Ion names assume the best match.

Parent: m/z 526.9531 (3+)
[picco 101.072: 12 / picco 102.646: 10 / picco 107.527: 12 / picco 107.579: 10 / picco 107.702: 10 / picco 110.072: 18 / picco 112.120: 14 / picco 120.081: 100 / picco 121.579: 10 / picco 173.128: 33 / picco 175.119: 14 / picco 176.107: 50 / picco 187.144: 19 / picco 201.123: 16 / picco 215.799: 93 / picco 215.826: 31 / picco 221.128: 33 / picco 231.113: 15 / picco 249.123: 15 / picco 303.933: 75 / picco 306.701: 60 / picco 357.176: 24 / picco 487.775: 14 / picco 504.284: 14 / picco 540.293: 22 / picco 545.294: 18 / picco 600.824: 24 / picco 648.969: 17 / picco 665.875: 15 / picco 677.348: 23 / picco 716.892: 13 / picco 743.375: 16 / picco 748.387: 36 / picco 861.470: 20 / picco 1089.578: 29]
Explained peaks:
101.072: Q immonium
110.072: H immonium
120.081: F immonium
175.119: y1
221.128: a2
231.113: b2-H2O
249.123: b2
357.176: internal IQD
487.775: y8++
540.293: y4
545.294: y9++
665.875: y11++
677.348: y5
748.387: y6
861.470: y7
1089.578: y9
Possible peptides:
  FTIQDLLAHAFFR (0.99)
PTMs: none
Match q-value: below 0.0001
Protein match: Serine/threonine-protein kinase WNK4 (Wnk4, Q80UE6)
Protein positions: 418-430
Protein's organism: Mus musculus
Residues the ladder does not order: F1-T2, I3-Q4, A10-F12

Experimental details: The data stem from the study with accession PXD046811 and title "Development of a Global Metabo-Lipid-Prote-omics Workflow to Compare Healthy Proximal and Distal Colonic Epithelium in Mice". In terms of species, the sample is from Mus musculus. Sample details: genotype: wild type; health: healthy. Digestion protease: trypsin. Data were collected with HCD fragmentation on Q Exactive HF-X.